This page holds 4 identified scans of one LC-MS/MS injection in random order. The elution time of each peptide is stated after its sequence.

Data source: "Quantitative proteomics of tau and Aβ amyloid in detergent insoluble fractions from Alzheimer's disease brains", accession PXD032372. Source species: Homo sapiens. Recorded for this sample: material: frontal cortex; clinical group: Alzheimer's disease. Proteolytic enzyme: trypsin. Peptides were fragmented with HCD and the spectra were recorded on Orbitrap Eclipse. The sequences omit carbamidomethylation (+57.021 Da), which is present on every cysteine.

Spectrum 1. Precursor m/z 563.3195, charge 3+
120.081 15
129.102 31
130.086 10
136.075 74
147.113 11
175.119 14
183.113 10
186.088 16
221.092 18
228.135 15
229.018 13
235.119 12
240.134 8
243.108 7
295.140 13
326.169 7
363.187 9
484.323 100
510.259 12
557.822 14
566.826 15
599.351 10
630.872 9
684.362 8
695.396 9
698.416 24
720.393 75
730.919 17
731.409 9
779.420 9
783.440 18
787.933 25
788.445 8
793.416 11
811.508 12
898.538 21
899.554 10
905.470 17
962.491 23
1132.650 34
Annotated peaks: 484.323 -> y4; 1132.650 -> y10; 787.933 -> y14^2; 698.416 -> y6; 898.538 -> y8; 730.919 -> y13^2; 186.088 -> internal NA; 228.135 -> b2; 566.826 -> y10^2; 175.119 -> y1; 557.822 -> y10-H2O^2; 235.119 -> internal PH; 811.508 -> y7; 599.351 -> y5; 779.420 -> y14-NH3^2; 695.396 -> y12^2; 630.872 -> y11^2; 326.169 -> internal DPL
ID: LNAEKPHSIVDPLVR
Conf.: very high
Likely co-fragmented peptide: YGGQPLFSEK [z=2] - 147.113 -> y1; 221.092 -> b2; 363.187 -> y3; 510.259 -> y4; 720.393 -> y6; 905.470 -> y8; 962.491 -> y9
Eluted at 48.9 min

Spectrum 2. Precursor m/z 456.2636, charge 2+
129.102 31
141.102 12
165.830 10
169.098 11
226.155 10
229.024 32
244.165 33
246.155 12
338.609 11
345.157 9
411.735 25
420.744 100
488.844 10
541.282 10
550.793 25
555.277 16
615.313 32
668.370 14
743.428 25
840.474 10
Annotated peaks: 420.744 -> y7^2; 244.165 -> y2; 129.102 -> y1-H2O; 743.428 -> y6; 411.735 -> y7-H2O^2; 555.277 -> b5; 141.102 -> a2; 169.098 -> b2; 226.155 -> y2-H2O; 840.474 -> y7
ID: APEKEIPK
Conf.: very high
Eluted at 19.1 min

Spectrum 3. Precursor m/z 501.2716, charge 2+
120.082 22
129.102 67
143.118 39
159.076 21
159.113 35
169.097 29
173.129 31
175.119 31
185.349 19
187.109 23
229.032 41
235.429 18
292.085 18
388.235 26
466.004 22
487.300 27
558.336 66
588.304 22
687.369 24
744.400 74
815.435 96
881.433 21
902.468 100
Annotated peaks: 902.468 -> y9; 815.435 -> y8; 744.400 -> y7; 558.336 -> y5; 159.113 -> a2; 175.119 -> y1; 169.097 -> b2-H2O; 487.300 -> y4; 388.235 -> y3; 187.109 -> b2; 159.076 -> internal SA
ID: VSAGEAVVNR
Conf.: very high
Eluted at 28.0 min

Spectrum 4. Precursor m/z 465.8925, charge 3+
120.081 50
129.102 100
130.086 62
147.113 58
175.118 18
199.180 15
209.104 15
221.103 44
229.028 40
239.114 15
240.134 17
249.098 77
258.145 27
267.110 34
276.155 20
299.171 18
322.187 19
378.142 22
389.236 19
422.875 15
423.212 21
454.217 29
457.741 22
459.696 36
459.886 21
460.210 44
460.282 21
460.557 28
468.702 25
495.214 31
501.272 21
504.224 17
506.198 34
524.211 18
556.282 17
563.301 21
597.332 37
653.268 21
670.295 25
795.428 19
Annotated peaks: 129.102 -> y1-H2O; 249.098 -> b2-H2O; 130.086 -> y1-NH3; 147.113 -> y1; 120.081 -> imm. F; 460.210 -> prec-NH3^3; 597.332 -> y5; 459.696 -> b7-H2O^2; 506.198 -> b4-H2O; 267.110 -> b2; 495.214 -> b8-H2O^2; 258.145 -> y2-H2O; 468.702 -> b7^2; 378.142 -> b3-H2O; 460.282 -> y4; 459.886 -> prec-H2O^3; 653.268 -> b5-H2O; 276.155 -> y2; 322.187 -> internal HAI; 389.236 -> y3; 524.211 -> b4; 299.171 -> y5^2; 556.282 -> y9-H2O^2; 504.224 -> b8^2; 239.114 -> a2; 209.104 -> internal HA
ID: EHEQFQHAIEK
Conf.: very high
Eluted at 22.9 min